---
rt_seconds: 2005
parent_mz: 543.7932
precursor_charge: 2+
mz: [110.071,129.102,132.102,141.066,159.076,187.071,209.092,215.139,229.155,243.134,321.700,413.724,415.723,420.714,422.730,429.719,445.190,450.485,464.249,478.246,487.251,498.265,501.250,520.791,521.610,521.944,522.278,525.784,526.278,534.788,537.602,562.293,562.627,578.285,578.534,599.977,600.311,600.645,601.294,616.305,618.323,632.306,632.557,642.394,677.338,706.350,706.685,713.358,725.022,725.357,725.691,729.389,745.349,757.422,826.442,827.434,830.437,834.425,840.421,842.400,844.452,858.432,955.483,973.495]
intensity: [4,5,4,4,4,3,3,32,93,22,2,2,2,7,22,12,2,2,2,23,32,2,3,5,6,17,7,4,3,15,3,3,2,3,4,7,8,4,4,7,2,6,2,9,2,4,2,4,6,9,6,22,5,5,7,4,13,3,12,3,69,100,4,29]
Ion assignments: [(132.10, "y1"), (229.16, "y2"), (642.39, "y5"), (321.70, "y5²⁺"), (757.42, "y6"), (844.45, "y7"), (422.73, "y7²⁺"), (973.50, "y8"), (487.25, "y8²⁺"), (243.13, "b2"), (445.19, "b4"), (601.29, "b5"), (729.39, "b6"), (858.43, "b7"), (429.72, "b7²⁺"), (955.48, "b8"), (478.25, "b8²⁺"), (826.44, "y7-H2O"), (413.72, "y7-H2O²⁺"), (840.42, "b7-H2O"), (420.71, "b7-H2O²⁺"), (215.14, "a2"), (830.44, "a7"), (534.79, "parent-H2O²⁺")]
Call: LESDRKEPL - almost certain, 99%
Modifications: none | Formula: C46H79N13O17 | Precursor error: +0.1 ppm | Matched intensity: 75% | Backbone bonds with an ion: 8 of 8 | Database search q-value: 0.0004 | Protein match: Carbamoyl-phosphate synthase [ammonia], mitochondrial (CPS1, P31327) | Taxon: Homo sapiens

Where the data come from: Sample: Homo sapiens. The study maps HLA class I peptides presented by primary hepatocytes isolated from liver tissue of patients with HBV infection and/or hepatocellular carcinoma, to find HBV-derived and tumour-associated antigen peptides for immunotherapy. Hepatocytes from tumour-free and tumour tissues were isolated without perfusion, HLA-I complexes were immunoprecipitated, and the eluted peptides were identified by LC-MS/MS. Sample details: extract: HLA-I bound peptides (immunoprecipitation). Note that the peptides were measured with no protease digestion. Spectra from Orbitrap Fusion Lumos, fragmentation method HCD.